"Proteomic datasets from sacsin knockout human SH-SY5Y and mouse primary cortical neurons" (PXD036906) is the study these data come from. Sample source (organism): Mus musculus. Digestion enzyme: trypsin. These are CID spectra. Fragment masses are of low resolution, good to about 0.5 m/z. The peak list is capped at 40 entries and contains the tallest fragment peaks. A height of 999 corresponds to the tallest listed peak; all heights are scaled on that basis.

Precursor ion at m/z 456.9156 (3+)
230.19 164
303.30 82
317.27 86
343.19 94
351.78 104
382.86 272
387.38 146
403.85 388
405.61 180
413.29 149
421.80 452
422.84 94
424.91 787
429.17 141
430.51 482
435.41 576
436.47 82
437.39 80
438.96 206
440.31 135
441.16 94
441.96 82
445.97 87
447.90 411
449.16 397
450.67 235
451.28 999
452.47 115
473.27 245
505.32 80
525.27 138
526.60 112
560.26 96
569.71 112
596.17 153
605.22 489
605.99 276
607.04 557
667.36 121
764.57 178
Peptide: [TMT6plex]-NNFPAAAHAAR (confident)
Molecular formula: C57[13C]4H94N19[15N]O16 | Bond coverage: 5 of 10 | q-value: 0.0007 | Observed mass: 1367.725 Da | Order taken from the database: N1-F3, A7-H8, A9-R11
Matched peaks:
m/z 317.27: y3
m/z 382.86: y8^2+
m/z 387.38: b5^2+
m/z 440.31: b2-H2O
m/z 449.16: b7-H2O^2+
m/z 451.28: prec-H2O^3+
m/z 525.27: y5
m/z 596.17: y6
m/z 605.22: b3
m/z 667.36: y7
m/z 764.57: y8